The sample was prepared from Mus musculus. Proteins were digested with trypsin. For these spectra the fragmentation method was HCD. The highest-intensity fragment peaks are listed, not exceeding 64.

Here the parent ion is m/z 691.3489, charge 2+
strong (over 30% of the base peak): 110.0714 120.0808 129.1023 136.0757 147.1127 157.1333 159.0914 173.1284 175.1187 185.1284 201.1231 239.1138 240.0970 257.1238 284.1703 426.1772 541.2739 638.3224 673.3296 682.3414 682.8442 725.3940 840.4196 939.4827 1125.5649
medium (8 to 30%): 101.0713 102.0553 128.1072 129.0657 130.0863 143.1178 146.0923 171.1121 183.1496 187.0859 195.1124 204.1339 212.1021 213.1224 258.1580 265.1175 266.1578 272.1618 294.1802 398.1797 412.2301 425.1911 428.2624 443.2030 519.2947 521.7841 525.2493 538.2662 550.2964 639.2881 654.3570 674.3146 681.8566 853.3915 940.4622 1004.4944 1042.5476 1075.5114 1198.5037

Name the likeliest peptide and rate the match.
QQWVDAIEQHK, 99%

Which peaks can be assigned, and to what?
101.0713 (a1), 102.0553 (imm(E)), 110.0714 (imm(H)), 129.1023 (y1-H2O), 130.0863 (y1-NH3), 147.1127 (y1), 157.1333 (int. AI-CO), 159.0914 (imm(W)), 185.1284 (int. AI), 239.1138 (b2-H2O), 240.0970 (b2-NH3), 257.1238 (b2), 284.1703 (y2), 412.2301 (y3), 425.1911 (b3-H2O), 426.1772 (b3-NH3), 443.2030 (b3), 525.2493 (b4-NH3), 541.2739 (y4), 639.2881 (b5-H2O), 654.3570 (y5), 682.3414 (precursor-H2O(2+)), 682.8442 (precursor-H2O(2+) M+1), 725.3940 (y6), 840.4196 (y7), 939.4827 (y8), 1125.5649 (y9)

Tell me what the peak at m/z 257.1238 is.
That's b2 at m/z 257.1238, in other words the first 2 residues (QQ), charge 1+.

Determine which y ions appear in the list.
y1, y2, y3, y4, y5, y6, y7, y8 and y9.

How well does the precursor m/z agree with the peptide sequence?
The theoretical m/z is 691.3466, which gives an error of +3.4 ppm.

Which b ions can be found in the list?
b2 and b3.